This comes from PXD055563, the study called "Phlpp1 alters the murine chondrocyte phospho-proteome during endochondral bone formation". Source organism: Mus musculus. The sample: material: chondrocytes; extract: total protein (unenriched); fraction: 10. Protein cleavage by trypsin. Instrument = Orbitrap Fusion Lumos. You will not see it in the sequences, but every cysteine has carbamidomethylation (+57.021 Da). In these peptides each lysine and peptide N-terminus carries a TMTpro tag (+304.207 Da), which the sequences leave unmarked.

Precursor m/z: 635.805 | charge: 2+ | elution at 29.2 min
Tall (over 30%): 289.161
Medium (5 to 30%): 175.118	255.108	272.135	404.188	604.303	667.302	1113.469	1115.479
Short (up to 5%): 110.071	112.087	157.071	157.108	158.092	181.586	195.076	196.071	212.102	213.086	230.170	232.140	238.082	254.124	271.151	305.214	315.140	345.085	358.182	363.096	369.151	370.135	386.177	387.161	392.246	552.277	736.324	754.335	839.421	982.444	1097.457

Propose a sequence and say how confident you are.
1) SCDSLN(+0.98)NR - secure

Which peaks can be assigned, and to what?
112.09 -> Imm-R-NH3, 157.11 -> y1-H2O, 158.09 -> y1-NH3, 175.12 -> y1, 271.15 -> y2-H2O, 272.14 -> y2-NH3, 289.16 -> y2, 305.21 -> cleaved tag, 345.09 -> int(CDS-H2O), 363.10 -> int(CDS), 386.18 -> y3-H2O, 387.16 -> y3-NH3, 392.25 -> b1, 404.19 -> y3, 552.28 -> b2, 604.30 -> y5, 667.30 -> b3, 736.32 -> b4-H2O, 754.34 -> b4, 982.44 -> b6

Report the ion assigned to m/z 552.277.
Ion b2 is the peak at m/z 552.277: the first 2 residues (SC), charge 1+.